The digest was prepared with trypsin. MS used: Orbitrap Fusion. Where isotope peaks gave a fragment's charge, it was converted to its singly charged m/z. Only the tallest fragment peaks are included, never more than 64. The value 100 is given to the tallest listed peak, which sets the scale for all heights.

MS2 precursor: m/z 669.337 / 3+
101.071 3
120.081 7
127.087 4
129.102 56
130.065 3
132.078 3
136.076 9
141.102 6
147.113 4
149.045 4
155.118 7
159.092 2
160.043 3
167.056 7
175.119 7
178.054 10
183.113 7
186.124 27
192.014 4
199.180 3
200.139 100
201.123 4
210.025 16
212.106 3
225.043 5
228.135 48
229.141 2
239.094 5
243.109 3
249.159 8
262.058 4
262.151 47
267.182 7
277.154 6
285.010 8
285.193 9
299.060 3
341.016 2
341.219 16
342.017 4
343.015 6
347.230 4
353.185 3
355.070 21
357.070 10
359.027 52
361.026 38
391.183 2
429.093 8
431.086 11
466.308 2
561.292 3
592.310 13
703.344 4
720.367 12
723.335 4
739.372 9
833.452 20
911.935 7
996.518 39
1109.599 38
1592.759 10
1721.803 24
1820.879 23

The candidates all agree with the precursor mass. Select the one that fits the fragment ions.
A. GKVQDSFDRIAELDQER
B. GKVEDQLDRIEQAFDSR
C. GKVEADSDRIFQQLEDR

The answer is GKVEDQLDRIEQAFDSR, option B.

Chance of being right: 99%
Matched peaks: y1 +R at 175.119, y2 +S at 262.151, y6 at 723.335, y9^2 +RIE at 561.292, y12^2 +QLD at 739.372, y13 +D at 1592.759, y14 +E at 1721.803, y15 +V at 1820.879, b2 +GK at 186.124, b3 +V at 285.193, b3-H2O at 267.182, imm Q at 101.071, imm F at 120.081